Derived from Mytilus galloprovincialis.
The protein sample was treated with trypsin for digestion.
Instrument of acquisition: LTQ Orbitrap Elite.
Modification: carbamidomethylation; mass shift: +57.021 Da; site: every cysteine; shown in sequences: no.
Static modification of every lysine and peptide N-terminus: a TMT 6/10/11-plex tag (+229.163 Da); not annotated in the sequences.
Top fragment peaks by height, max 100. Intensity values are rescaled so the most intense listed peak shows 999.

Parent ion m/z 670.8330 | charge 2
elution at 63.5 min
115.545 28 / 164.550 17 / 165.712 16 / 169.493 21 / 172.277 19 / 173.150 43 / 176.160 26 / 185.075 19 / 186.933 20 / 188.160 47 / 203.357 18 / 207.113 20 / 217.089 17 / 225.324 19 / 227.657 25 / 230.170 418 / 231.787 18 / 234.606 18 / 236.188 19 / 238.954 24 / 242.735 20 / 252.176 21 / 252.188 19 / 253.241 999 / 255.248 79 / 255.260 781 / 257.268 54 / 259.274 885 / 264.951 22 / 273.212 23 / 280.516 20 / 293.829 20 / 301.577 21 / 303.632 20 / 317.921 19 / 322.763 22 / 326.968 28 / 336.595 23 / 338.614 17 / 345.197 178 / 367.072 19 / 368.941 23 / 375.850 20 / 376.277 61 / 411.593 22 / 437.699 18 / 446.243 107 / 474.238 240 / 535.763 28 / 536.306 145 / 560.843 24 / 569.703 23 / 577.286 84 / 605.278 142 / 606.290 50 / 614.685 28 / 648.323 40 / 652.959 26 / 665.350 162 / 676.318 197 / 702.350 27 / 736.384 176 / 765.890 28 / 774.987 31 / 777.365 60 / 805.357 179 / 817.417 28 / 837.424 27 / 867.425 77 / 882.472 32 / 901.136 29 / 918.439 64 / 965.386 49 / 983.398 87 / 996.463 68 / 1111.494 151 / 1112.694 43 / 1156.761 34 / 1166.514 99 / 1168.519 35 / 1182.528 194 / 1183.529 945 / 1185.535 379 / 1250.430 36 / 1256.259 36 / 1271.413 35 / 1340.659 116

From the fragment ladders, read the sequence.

The precursor ion (m/z 670.8330, charge 2+) has a neutral mass of 1339.651 Da.

Reading from the C-terminal end, the y series starts at water plus a proton (19.018):
y1 376.277: +357.259 = K(+229.16)
y2 536.306: +160.029 = C(+57.02)
y3 665.350: +129.044 = E
y4 736.384: +71.034 = A
y5 867.425: +131.041 = M
y6 996.463: +129.038 = E
Delta (MH+ - last y): 344.20 = D with the terminal +229.16

b series, reading in from the N-terminus, initial value a proton (1.007):
b1 345.197: +344.190 = D with the terminal +229.16
b2 474.238: +129.041 = E
b3 605.278: +131.040 = M
b4 676.318: +71.040 = A
b5 805.357: +129.039 = E
b6 965.386: +160.029 = C(+57.02)
The whole peptide (MH+ - H2O) lies 357.26 above the last b ion, matching K(+229.16)

Result: DEMAECK, 1339.652 Da (calculated).

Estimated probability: 0.99
Explained peaks:
| m/z | ion |
|---|---|
| 230.170 | intact tag |
| 345.197 | b1 |
| 376.277 | y1 |
| 446.243 | a2 |
| 474.238 | b2 |
| 536.306 | y2 |
| 577.286 | a3 |
| 605.278 | b3 |
| 648.323 | y3-NH3 |
| 665.350 | y3 |
| 676.318 | b4 |
| 736.384 | y4 |
| 777.365 | a5 |
| 805.357 | b5 |
| 867.425 | y5 |
| 965.386 | b6 |
| 996.463 | y6 |
| 1340.659 | parent |